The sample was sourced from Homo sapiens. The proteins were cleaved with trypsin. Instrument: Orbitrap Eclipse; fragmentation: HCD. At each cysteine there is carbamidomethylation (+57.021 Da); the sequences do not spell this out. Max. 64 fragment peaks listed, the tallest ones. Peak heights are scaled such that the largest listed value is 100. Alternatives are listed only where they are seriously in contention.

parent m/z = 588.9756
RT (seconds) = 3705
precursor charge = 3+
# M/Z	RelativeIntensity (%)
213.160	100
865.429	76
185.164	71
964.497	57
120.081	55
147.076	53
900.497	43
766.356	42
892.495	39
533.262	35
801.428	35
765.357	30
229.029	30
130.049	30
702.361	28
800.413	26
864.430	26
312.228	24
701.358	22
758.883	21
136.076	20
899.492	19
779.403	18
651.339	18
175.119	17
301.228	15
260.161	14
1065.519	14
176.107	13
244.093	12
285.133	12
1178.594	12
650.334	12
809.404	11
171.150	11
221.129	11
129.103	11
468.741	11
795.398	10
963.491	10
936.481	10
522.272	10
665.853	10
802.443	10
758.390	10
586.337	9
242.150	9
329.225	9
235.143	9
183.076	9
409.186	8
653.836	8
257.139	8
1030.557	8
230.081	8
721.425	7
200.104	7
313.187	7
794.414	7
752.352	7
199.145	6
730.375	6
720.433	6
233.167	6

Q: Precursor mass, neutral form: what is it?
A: 1763.905 Da = 3 × (m/z − 1.00728).

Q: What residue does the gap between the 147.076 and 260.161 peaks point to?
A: Observed 113.085, residue mass 113.084, matched to leucine or isoleucine (L/I).

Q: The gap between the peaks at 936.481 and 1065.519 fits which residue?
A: The spacing of 129.038 matches glutamate (E), whose residue mass is 129.043.

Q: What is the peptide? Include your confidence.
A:
1. KVHEEEIAELQAQIQ (0.99)

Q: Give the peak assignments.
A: 147.076 -> y_1, 260.161 -> y_2, 752.352 -> b_6, 865.429 -> b_7, 936.481 -> b_8, 468.741 -> b_8(2+), 1065.519 -> b_9, 533.262 -> b_9(2+), 1178.594 -> b_10, 653.836 -> b_11(2+), 130.049 -> y_1-17, 242.150 -> y_2-18, 801.428 -> b_14-17(2+), 313.187 -> int(LQA)